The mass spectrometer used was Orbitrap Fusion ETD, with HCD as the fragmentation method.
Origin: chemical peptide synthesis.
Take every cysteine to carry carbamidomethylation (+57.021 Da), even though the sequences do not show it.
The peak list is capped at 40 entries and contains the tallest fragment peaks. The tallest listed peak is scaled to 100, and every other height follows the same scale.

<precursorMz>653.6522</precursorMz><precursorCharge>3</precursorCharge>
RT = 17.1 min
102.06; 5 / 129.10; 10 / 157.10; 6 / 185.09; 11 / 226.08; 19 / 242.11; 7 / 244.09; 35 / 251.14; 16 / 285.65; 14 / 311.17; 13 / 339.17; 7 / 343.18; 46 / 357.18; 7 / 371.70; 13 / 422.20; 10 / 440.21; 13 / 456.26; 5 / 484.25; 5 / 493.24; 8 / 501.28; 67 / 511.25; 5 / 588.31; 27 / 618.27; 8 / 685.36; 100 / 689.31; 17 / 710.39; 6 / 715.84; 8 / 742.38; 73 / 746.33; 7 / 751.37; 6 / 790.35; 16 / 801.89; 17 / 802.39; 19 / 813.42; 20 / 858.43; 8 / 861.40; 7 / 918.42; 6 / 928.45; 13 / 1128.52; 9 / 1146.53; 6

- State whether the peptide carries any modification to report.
  No reportable modification.

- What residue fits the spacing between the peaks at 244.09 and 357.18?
  That is a gap of 113.09, so it matches leucine or isoleucine (L/I) (residue mass 113.08).

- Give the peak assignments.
  501.28 y4+; 251.14 y4++; 588.31 y5+ +S; 685.36 y6+ +P; 343.18 y6++; 742.38 y7+ +G; 371.70 y7++; 813.42 y8+ +A; 928.45 y9+ +D; 715.84 y14++; 751.37 y15++ +A; 801.89 y16++ +T; 858.43 y17++ +I; 244.09 b2+ +EN; 357.18 b3+ +I; 1146.53 b11+; 484.25 y4-NH3+; 285.65 y5-H2O++; 226.08 b2-H2O+; 339.17 b3-H2O+; 440.21 b4-H2O+; 511.25 b5-H2O+; 710.39 b7-H2O+; 1128.52 b11-H2O+; 102.06 a1+; 157.10 int PS-CO; 185.09 int PS; 242.11 int GPS; 802.39 y16++ 13C

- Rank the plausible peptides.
  ENITAKASSEDAGPSPQTR, probability 99%

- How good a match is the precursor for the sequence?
  The calculated value is m/z 653.6520, and the resulting error is +0.3 ppm.

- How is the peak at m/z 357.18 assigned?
  Ion: b3+. m/z: 357.18. Corresponds to the first 3 residues (ENI), charge 1+.

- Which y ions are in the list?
  y4, y5, y6, y7, y8, y9, y14, y15, y16 and y17.

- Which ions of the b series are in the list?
  b2, b3 and b11.